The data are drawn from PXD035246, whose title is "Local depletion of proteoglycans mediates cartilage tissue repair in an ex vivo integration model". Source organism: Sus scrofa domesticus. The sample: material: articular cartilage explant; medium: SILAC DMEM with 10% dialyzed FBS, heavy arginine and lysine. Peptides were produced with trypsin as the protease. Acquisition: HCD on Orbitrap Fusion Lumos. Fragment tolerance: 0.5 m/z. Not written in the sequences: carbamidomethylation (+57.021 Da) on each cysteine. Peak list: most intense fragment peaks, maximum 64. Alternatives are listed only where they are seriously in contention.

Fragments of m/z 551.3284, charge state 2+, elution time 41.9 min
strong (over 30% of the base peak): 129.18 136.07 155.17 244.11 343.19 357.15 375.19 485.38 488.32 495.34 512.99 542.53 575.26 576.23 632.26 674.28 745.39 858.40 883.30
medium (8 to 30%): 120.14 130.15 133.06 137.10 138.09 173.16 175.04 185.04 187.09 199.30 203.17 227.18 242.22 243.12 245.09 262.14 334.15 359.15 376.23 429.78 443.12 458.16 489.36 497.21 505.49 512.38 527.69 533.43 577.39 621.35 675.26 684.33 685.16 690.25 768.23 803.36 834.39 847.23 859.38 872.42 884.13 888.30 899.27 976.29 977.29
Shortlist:
  DQLIHNLLK[Label:13C(6)15N(2)]: near certain
Modifications: a heavy SILAC label on K9
Chemical formula: C43[13C]6H84N12[15N]2O14
Theoretical neutral mass: 1100.6433 Da
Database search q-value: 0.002
Fragment ions:
138.09 y(1)-NH3
155.17 y(1)
227.18 b(2)-NH3
244.11 b(2)
357.15 b(3)
429.78 y(7) 2+
495.34 y(4)
542.53 prec-H2O 2+
632.26 y(5)
745.39 y(6)
834.39 b(7)
858.40 y(7)
859.38 y(7) 13C